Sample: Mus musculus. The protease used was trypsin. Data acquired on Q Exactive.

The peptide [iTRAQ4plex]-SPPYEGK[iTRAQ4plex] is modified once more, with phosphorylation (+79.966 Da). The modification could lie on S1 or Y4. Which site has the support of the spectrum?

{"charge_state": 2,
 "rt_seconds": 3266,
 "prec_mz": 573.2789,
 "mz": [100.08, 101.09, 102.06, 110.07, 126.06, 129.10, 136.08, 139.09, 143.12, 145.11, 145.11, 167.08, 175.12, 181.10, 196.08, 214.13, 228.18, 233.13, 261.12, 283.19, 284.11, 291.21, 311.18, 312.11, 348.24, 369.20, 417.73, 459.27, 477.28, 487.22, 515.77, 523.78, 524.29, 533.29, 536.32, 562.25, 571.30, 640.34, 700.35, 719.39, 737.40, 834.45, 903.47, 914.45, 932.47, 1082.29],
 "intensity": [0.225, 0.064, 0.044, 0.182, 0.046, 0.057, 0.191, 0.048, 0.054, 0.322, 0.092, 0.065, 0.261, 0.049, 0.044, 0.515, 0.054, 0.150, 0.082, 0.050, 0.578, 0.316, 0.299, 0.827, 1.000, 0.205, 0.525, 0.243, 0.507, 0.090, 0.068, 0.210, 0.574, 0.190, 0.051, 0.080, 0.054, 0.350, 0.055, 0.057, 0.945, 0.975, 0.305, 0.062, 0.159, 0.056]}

It sits on S1: [iTRAQ4plex]-S[Phospho]PPYEGK[iTRAQ4plex]. With the modification on S1 there is a fit to b1 at 312.11, y5 at 737.40 and y6 at 834.45; with it on Y4 there is not.

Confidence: 0.99
Peak annotations:
102.06  E immonium
136.08  Y immonium
145.11  whole tag
233.13  internal PY-28
261.12  internal PY
284.11  a1
291.21  y1
311.18  b2-98
312.11  b1
348.24  y2
369.20  y5^2+
417.73  y6^2+
459.27  y3-18
477.28  y3
487.22  internal PPYE
524.29  p-98^2+
571.30  b4-98
640.34  y4
700.35  b5-98
719.39  y5-18
737.40  y5
834.45  y6